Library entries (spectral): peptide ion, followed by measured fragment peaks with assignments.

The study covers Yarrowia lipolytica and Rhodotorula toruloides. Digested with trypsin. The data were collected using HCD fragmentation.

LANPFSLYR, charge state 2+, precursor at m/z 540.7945
1037.533|2
978.466|18
967.498|15 = y8
907.428|3
900.476|2
896.460|41 = y7
879.437|1 = y7-NH3
787.393|8
782.418|100 = y6
765.391|1 = y6-NH3
753.896|3
697.356|10
685.365|14 = y5
607.318|3
575.314|1
538.297|15 = y4
532.279|3 = p-NH3²⁺
522.295|1
519.267|1
512.312|1
494.234|2
451.266|4 = y3
448.734|25 = y7²⁺
440.221|6 = y7-NH3²⁺
439.729|5 = y7-H2O²⁺
431.708|9
431.216|4
427.219|3
410.703|3
409.209|2
401.697|2
391.712|32 = y6²⁺
382.706|1 = y6-H2O²⁺
359.170|2 = internal NPF
343.187|2 = y5²⁺
342.144|1
338.181|5 = y2
326.171|2
299.170|18 = b3
298.175|2
255.113|2
254.149|2
245.128|1 = internal PF
227.174|2
217.133|2 = internal PF-CO
215.138|2
212.102|2 = internal NP
199.179|6
187.143|1
186.087|2 = internal AN
185.127|25 = b2
184.107|2 = internal NP-CO
178.319|2
175.118|4 = y1
169.133|1
157.132|18 = a2
120.080|2 = immonium F
110.070|1
Chance of being right: 99%

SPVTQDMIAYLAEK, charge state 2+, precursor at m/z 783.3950
1450.595|7
1381.704|27 = y12
1290.663|21
1282.633|100 = y11
1264.634|8 = y11-H2O
1219.629|13
1181.583|51 = y10
1164.561|12 = y10-NH3
1118.578|15
1117.588|8
1106.523|8 = b10
1080.529|9
1053.526|51 = y9
1039.552|16
1038.532|12
1019.513|33
1018.519|19
1012.561|8
938.503|16 = y8
889.477|11
869.432|14
853.501|8
807.456|20 = y7
774.393|71 = p-H2O²⁺
765.878|36
765.395|25
760.429|9
759.322|9 = b7
755.426|39
740.410|22
739.879|33 = y13²⁺
739.403|18
712.386|17
694.375|28 = y6
670.338|50
667.344|8
636.353|67
635.344|14
623.340|22 = y5
618.344|10
565.313|10
513.264|15 = b5
495.249|9 = b5-H2O
486.402|7
460.278|24 = y4
433.212|10
413.188|11
385.208|15 = b4
367.196|12 = b4-H2O
347.190|17 = y3
338.146|12
287.142|8
284.160|33 = b3
267.108|8
258.146|9 = y2-H2O
210.776|10
197.127|7 = internal PV
185.090|31 = b2
178.313|22
169.133|8 = internal PV-CO
157.096|26 = a2
147.112|10 = y1
136.074|10 = immonium Y
129.102|7 = y1-H2O
Chance of being right: 99%